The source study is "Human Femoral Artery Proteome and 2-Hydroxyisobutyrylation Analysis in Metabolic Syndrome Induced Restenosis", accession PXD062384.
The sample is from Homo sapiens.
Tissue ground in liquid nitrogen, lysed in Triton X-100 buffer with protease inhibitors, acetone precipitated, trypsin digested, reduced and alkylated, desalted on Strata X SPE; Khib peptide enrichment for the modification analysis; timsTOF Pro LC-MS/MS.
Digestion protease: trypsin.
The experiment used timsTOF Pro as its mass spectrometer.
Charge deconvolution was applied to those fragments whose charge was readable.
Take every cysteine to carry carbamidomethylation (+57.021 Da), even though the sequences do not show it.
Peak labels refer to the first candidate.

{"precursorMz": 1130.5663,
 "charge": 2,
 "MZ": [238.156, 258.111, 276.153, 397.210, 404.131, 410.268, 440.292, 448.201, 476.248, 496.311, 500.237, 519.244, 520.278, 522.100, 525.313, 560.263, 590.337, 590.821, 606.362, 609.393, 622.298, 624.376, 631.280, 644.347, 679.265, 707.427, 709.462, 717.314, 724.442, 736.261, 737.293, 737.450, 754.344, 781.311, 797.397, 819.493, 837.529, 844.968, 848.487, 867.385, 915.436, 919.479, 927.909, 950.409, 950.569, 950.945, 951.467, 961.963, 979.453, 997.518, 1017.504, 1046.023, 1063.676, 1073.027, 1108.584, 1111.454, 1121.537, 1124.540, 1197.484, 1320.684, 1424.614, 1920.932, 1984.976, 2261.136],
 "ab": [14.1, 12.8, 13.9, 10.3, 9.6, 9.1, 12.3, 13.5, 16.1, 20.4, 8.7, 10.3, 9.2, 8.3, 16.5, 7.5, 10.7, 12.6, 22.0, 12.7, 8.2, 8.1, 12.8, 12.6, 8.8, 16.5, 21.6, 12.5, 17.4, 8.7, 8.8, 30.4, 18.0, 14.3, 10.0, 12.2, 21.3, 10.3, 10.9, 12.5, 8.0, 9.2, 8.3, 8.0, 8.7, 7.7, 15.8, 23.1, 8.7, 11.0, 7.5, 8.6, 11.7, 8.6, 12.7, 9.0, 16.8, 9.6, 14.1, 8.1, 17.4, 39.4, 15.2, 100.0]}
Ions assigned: y2+ at 276.15, y4+ at 448.20, y5+ at 519.24, y6+ at 679.27, y9+ at 950.41, y11+ at 1197.48, y13+ at 1424.61, b5+ at 525.31, b6+ at 624.38, b7+ at 737.45, b19+ at 1984.98, y18-H2O++ at 951.47, b6-H2O+ at 606.36, b8-NH3+ at 819.49, a7+ at 709.46, PSVLV internal at 496.31, PSVLVL internal at 609.39
Proposed peptide: LNLPSVLVLNSCGITCAGDEK - 99%
Modified residues: only the fixed ones; Molecular formula: C95H162N26O33S2; Mass error: -2.6 ppm; Matched intensity: 29%; Bond coverage: 10 of 20; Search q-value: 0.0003; Source protein: Tubulin-specific chaperone cofactor E-like protein (TBCEL, Q5QJ74); Location: 47-67; Protein's organism: Homo sapiens; Observed mass: 2259.118 Da; Order taken from the database: L1-S5, L9-N10, S11-C12, G13-T15, G18-D19, E20-K21